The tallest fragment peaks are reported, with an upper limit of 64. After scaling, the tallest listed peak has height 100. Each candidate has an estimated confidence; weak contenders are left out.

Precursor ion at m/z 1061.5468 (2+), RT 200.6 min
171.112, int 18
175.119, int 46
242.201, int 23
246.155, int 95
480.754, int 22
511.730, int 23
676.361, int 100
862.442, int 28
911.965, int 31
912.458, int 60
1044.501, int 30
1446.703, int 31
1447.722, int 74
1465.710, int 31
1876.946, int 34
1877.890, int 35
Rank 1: VEYVGQMVLAVAADSLETAR (confidence 60%); alternatively something unlisted (confidence 40%)
Assigned peaks:
171.112, int 18 [AV internal]
175.119, int 46 [y1]
242.201, int 23 [?]
246.155, int 95 [y2]
480.754, int 22 [?]
511.730, int 23 [?]
676.361, int 100 [y6]
862.442, int 28 [y8]
911.965, int 31 [?]
912.458, int 60 [?]
1044.501, int 30 [?]
1446.703, int 31 [b14]
1447.722, int 74 [?]
1465.710, int 31 [?]
1876.946, int 34 [b18]
1877.890, int 35 [?]

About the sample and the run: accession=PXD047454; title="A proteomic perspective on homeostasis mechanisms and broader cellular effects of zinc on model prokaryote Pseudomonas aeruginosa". The sample was obtained from Pseudomonas aeruginosa PAO1. Sample details: material: cells; medium: M9 minimal medium; time: 16 h (mid-log phase). Protein cleavage by trypsin. Instrument = Q Exactive.